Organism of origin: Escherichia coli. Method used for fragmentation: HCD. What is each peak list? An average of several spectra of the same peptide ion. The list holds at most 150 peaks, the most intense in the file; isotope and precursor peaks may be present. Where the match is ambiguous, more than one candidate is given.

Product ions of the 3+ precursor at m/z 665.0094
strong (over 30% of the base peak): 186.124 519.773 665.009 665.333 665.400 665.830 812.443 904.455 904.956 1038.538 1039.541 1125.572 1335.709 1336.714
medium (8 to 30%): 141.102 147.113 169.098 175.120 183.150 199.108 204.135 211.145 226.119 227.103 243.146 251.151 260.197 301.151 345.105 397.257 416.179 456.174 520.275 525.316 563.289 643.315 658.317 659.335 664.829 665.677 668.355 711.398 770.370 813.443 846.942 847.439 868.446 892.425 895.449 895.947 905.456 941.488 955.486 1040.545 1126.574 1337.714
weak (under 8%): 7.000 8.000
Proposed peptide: GKN(deam)DNKPLSPETWQHLK
Estimated confidence: firm
Chemical formula: C88H137N25O28
Intensity explained: 71%
Stretches of unproven order: G1-K2, N5-K6, P7-L8
Peak assignments: y1 = 147.113, y2 = 260.197, y3 = 397.257, y4 = 525.316, y5 = 711.398, y6 = 812.443, y7 = 941.488, y8 = 1038.538, y8^2 = 519.773, y9 = 1125.572, y9^2 = 563.289, y11 = 1335.709, y11^2 = 668.355, y14^2 = 846.942, y15^2 = 904.455, b2 = 186.124, b3 = 301.151, b4 = 416.179, b6 = 658.317, b9 = 955.486, y15-H2O^2 = 895.449, y15-NH3^2 = 895.947, b2-NH3 = 169.098, precursor-NH3^3 = 659.335, precursor^3 = 665.009, internal PL-CO = 183.150, internal PE-CO = 199.108, internal PL = 211.145, internal PE = 227.103, internal NK = 243.146, internal HL = 251.151, internal N(deam)DN = 345.105, y8^2+i = 520.275, y6+i = 813.443, y14^2+i = 847.439, y15^2+i = 904.956, y15^2+2i = 905.456, y8+i = 1039.541, y8+2i = 1040.545, y9+i = 1126.574, y11+i = 1336.714, y11+2i = 1337.714